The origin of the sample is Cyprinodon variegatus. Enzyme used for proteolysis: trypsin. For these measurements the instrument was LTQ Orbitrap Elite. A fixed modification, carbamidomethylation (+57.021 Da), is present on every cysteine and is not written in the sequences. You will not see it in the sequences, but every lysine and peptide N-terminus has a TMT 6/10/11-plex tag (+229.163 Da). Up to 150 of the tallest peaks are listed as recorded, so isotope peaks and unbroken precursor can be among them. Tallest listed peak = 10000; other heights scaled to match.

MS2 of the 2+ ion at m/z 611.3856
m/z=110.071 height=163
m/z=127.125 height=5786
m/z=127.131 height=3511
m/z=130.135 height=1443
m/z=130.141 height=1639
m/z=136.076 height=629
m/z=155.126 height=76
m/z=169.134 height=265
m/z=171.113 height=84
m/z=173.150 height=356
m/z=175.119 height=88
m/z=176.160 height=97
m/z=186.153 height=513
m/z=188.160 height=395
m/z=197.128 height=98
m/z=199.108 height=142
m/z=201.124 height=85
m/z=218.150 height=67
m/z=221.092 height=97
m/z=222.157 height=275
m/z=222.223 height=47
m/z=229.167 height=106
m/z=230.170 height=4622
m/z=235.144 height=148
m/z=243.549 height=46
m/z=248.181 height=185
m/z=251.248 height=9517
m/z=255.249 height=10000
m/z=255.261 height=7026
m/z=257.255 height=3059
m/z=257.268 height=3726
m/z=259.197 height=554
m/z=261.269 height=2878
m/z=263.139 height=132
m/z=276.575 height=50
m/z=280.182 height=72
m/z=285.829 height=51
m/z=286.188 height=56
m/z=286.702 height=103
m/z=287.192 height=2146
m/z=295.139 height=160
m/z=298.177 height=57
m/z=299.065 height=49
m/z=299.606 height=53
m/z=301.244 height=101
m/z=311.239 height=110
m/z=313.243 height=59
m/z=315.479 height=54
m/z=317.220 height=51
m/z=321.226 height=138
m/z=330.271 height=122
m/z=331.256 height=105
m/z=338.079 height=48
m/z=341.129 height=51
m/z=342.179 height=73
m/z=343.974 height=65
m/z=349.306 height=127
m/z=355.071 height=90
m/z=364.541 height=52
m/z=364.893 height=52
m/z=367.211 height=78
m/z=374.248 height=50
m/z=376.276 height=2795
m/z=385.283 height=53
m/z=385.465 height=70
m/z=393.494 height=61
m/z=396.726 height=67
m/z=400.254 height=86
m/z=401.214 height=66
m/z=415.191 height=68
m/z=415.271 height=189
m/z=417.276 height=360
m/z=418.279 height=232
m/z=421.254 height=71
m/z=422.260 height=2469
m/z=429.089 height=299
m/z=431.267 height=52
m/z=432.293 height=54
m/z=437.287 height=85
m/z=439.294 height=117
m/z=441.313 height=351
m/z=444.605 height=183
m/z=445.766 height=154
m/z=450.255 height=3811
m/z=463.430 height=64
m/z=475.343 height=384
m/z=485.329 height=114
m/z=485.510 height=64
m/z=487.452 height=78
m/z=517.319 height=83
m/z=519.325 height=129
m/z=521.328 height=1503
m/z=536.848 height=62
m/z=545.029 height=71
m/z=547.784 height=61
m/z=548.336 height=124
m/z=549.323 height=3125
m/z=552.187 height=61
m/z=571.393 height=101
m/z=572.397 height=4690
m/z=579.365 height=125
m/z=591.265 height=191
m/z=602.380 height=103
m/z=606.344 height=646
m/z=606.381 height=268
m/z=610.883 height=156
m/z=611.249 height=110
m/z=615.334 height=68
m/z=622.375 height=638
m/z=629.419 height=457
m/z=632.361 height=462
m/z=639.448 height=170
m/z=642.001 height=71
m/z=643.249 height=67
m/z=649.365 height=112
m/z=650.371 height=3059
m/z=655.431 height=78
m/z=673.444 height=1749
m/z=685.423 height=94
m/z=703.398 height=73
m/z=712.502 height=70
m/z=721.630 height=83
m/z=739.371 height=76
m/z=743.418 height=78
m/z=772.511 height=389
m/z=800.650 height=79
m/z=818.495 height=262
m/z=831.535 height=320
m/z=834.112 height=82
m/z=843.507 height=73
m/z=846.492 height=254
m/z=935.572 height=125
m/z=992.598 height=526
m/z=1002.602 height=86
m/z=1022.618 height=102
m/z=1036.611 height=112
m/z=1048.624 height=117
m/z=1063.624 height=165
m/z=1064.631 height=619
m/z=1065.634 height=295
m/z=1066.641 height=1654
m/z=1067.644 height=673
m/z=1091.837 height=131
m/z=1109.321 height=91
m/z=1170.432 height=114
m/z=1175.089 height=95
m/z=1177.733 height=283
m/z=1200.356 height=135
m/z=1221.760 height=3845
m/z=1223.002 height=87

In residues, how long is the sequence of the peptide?
A total of 7 residues.

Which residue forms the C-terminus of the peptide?
Lysine (K).

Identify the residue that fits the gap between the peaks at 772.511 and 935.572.
The gap equals 163.061 and corresponds to tyrosine (Y), which has a residue mass of 163.063.

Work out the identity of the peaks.
376.276 y_1, 475.343 y_2, 572.397 y_3, 673.444 y_4, 772.511 y_5, 935.572 y_6, 287.192 b_1, 450.255 b_2, 549.323 b_3, 650.371 b_4, 846.492 b_6, 655.431 y_4-H2O, 632.361 b_4-H2O, 259.197 a_1, 422.260 a_2, 521.328 a_3, 622.375 a_4, 818.495 a_6, 602.380 precursor-H2O²⁺, 1221.760 precursor, 298.177 int VTP, 136.076 imm. Y, 230.170 cleaved tag, 127.125 reporter, 127.131 reporter, 130.135 reporter, 130.141 reporter

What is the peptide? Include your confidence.
GYVTPVK
Probability: 0.99

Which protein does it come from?
Cathepsin L (A0A3Q2D037), residues 130 to 136 (shared; other genes: 2).

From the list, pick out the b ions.
b1, b2, b3, b4 and b6.

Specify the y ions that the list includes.
y1, y2, y3, y4, y5 and y6.

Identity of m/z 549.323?
For m/z 549.323, the assignment is b_3: the first 3 residues (GYV), charge 1+.